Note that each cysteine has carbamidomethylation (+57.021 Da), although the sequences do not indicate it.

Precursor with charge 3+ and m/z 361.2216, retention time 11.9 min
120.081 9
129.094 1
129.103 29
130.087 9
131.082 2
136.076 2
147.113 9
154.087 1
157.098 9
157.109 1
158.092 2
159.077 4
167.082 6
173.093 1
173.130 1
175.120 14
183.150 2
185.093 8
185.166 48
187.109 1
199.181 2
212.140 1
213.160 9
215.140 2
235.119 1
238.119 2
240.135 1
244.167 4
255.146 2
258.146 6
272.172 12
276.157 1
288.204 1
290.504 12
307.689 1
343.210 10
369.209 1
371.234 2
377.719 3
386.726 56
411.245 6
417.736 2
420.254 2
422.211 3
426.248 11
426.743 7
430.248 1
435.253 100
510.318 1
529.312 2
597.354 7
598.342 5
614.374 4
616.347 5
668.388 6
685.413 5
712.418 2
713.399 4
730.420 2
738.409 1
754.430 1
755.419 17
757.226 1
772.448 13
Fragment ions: y8++ at 435.25, y7++ at 386.73, a2 at 185.17, y7-NH3 at 755.42, y1 at 175.12, y7 at 772.45, y8+++ at 290.50, y2 at 272.17, y8-H2O++ at 426.25, y6++ at 343.21, internal-PS-CO at 157.10, b2 at 213.16, internal-PS at 185.09, y8-NH3++ at 426.74, y5-NH3 at 597.35, internal-ASV at 258.15, internal-PS-H2O at 167.08, y6-NH3 at 668.39, y3-NH3 at 411.25, y6 at 685.41, y5 at 614.37, internal-SA at 159.08, y7-H2O++ at 377.72, internal-SA-CO at 131.08, y1-NH3 at 158.09, y2-NH3 at 255.15, y4-NH3 at 510.32, internal-ASV-H2O at 240.14, y5++ at 307.69, y1-H2O at 157.11, y7-H2O at 754.43, internal-SV at 187.11
Peptide candidates: {"LVPSASVRPR": 0.99}
PTMs: none
Share of listed intensity explained: 77%
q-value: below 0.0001
Taxon: Homo sapiens
Measured neutral mass: 1080.643 Da
Residues whose order the peaks leave open: L1-V2, S6-R8

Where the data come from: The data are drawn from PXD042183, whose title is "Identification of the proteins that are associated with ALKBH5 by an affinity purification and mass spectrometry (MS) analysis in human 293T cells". The sample derives from Homo sapiens. Sample details: strain: HEK293T; material: nuclear extract; genotype: overexpression of HA-tagged ALKBH5; treatment: anti-HA affinity purification (bait HA-ALKBH5); medium: DMEM with 10% fetal bovine serum; extract: anti-HA immunoprecipitate, in-gel. Proteins were cut into peptides with trypsin. Acquisition: HCD on Q Exactive.